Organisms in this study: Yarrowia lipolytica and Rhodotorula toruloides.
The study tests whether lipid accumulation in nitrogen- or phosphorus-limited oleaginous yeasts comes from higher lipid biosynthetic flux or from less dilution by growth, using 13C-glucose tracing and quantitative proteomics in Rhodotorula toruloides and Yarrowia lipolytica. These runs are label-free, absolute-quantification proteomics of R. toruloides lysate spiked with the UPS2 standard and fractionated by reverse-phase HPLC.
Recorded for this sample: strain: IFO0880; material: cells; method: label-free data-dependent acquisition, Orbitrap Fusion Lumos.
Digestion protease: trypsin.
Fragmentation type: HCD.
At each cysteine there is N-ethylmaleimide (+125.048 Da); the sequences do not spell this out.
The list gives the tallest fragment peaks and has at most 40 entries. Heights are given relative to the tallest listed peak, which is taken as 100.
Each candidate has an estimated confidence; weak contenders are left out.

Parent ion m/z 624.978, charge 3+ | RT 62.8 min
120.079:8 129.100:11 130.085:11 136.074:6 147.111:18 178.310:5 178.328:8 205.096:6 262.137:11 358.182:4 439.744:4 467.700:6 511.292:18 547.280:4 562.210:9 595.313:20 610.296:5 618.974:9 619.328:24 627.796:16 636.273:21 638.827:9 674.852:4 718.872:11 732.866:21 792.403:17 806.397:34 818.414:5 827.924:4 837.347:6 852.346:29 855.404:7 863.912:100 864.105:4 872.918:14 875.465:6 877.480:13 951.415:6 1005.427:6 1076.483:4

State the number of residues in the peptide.
15 amino acid residues.

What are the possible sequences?
1. RSNYDTDVFRPLFDK	very strong

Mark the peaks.
  147.111 y1 +K
  262.137 y2 +D
  511.292 y8++
  619.328 y10++ +TD
  358.182 b3 +RSN
  636.273 b5 +YD
  852.346 b7 +TD
  951.415 b8 +V
  627.796 b10++ +FR
  732.866 b12++ +PL
  806.397 b13++ +F
  863.912 b14++ +D
  129.100 y1-H2O
  130.085 y1-NH3
  467.700 b8-NH3++
  855.404 b14-NH3++
  618.974 precursor-H2O+++
  120.079 F immonium
  136.074 Y immonium

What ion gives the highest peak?
m/z 863.912: b14++, the first 14 residues (RSNYDTDVFRPLFD), charge 2+.